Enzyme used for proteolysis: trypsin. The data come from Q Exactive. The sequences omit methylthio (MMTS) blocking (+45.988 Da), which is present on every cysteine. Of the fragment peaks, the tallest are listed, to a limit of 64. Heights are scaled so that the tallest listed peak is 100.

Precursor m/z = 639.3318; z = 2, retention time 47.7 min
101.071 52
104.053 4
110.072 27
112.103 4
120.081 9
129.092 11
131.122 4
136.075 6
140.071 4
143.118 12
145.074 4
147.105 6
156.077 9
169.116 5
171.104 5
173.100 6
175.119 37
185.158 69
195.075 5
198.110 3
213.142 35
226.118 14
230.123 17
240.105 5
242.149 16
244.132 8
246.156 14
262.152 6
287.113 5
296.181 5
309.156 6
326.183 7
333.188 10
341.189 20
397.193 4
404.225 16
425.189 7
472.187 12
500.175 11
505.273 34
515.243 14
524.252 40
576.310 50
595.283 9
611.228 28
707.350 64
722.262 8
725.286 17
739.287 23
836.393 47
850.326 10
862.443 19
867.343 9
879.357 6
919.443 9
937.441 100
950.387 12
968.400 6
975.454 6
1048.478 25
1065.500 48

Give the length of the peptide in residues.
12 residues long.

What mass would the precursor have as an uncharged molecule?
Subtract 1.00728 from the m/z and multiply the result by 2: 1276.649 Da.

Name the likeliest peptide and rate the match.
VLQTEMATAASR
Confidence in the match: 99%

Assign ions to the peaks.
101.071 (imm Q), 104.053 (imm M), 175.119 (y1), 226.118 (internal ATA-H2O), 242.149 (internal LQ), 244.132 (internal ATA), 262.152 (y2), 333.188 (y3), 404.225 (y4), 505.273 (y5), 524.252 (y10-H2O++), 576.310 (y6), 707.350 (y7), 836.393 (y8), 937.441 (y9), 1048.478 (y10-NH3), 1065.500 (y10)
Looks chimeric with: VNCHPQPGATQQSCEAR/3 at m/z 639.93, with 246.156 (y2), 500.175 (b4), 611.228 (y5), 725.286 (b6), 739.287 (y6), 867.343 (y7), 879.357 (b8)